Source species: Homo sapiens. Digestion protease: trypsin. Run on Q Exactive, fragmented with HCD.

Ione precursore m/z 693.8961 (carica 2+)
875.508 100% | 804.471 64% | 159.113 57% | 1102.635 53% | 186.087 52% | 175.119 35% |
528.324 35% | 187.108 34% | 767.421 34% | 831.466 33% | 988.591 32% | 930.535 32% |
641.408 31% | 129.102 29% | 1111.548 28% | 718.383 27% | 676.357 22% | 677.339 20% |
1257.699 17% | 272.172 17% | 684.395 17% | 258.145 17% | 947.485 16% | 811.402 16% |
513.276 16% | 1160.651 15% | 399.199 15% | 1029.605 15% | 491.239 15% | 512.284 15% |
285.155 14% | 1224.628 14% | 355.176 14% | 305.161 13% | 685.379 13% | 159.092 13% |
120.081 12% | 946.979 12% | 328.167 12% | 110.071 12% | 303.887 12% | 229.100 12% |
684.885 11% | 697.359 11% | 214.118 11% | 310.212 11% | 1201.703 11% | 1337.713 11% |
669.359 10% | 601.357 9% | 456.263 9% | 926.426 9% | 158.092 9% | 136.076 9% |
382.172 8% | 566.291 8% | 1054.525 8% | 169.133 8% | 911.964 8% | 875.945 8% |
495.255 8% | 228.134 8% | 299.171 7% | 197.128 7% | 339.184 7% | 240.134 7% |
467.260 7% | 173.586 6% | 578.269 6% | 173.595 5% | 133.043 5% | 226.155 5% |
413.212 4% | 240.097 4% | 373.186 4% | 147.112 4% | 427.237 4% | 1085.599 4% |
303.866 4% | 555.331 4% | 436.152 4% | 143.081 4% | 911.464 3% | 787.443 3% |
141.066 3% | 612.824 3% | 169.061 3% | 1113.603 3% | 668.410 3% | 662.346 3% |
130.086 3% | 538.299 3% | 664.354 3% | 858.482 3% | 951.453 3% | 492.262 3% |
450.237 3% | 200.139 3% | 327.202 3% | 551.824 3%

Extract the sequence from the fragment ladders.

The neutral mass is 1385.778 Da for the 2+ precursor at m/z 693.8961.

y series, read from the C-terminus, starting from water plus a proton (19.018):
y1 175.119: +156.101 = R
y2 272.172: +97.053 = P
y ion 528.324: +256.152 = a gap (could be K + Q, in either order)
y ion 641.408: +113.084 = L/I
y ion 804.471: +163.063 = Y
y ion 875.508: +71.037 = A
y ion 988.591: +113.083 = L/I
y ion 1102.635: +114.044 = N
y ion 1201.703: +99.068 = V
The last y ion falls 185.08 short of MH+, which corresponds to a gap (could be A + N, or G + Q, in either order)

b series, read from the N-terminus, starting from a proton (1.007):
b2 186.087: +185.080 = a gap (could be A + N, or G + Q, in either order)
b3 285.155: +99.068 = V
b4 399.199: +114.044 = N
b5 512.284: +113.085 = L/I

Result: <gap 185.080>VNLAYL<gap 256.152>PR, incomplete where a mass is shown. Read L as L or I.

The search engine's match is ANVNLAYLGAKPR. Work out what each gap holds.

185.080: AN, 185.080 by calculation
256.152: GAK, 256.154 by calculation
The peptide's calculated mass is 1385.778 Da.

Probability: 0.99
Peak assignments:
  875.508 y8
  804.471 y7
  1102.635 y10
  186.087 b2
  175.119 y1
  528.324 y5
  988.591 y9
  641.408 y6
  272.172 y2
  399.199 b4
  512.284 b5
  285.155 b3
  685.379 parent-NH3^2+
  684.885 parent-H2O^2+
  214.118 int. NV
  1201.703 y11
  601.357 y11^2+
  158.092 a2
  136.076 imm. Y
  382.172 b4-NH3
  566.291 b6-NH3
  495.255 b5-NH3
  228.134 int. NL
  299.171 int. NLA
  1085.599 y10-NH3
  787.443 y7-NH3
  169.061 b2-NH3
  858.482 y8-NH3
  200.139 int. AK
  327.202 int. VNL
  551.824 y10^2+
Likely co-fragmented peptide: KPMVVLGSSALQR [z=2] - b2 226.155, b4 456.263, b5 555.331, y7 718.383, y8 831.466, y9 930.535, y10 1029.605, y11 1160.651, y12 1257.699